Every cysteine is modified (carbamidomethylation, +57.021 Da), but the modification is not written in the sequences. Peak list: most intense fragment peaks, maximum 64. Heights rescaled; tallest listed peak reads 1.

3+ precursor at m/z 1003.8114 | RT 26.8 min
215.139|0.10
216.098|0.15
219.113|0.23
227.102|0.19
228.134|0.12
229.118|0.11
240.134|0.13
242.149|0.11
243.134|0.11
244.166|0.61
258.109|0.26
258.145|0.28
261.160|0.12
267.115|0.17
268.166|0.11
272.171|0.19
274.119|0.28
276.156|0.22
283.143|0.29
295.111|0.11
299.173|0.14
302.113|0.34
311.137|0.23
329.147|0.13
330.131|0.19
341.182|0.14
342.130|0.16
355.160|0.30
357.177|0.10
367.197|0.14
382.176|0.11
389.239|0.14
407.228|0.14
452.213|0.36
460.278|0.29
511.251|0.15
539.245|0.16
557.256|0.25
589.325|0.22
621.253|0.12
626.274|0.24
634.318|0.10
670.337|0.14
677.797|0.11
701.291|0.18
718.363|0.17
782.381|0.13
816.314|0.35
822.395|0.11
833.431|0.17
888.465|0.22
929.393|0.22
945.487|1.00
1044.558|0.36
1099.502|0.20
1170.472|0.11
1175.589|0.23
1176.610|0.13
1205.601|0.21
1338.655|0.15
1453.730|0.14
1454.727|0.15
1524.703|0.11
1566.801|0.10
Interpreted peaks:
y2+ +EK 276.156
y3+ +I 389.239
y4+ +A 460.278
y5+ +E 589.325
y6+ +E 718.363
y8+ +GI 888.465
y9+ +G 945.487
y10+ +V 1044.558
y11+ +M 1175.589
y12+ +Y 1338.655
b10+ 1099.502
b14+ 1524.703
y2-H2O+ 258.145
y7-H2O++ 407.228
GGI internal 228.134
EQA-H2O internal 311.137
EQA internal 329.147
EEA internal 330.131
PEQ internal 355.160
GGIE internal 357.177
AFY internal 382.176
Matches:
#1 GILN(+0.98)GDYDHLPEQAFYMVGGIEEAIEK | 75%
Measured neutral mass: 3008.412 Da

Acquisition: Peptides were generated by digestion with trypsin. Peptides were fragmented with HCD and the spectra were recorded on Q Exactive.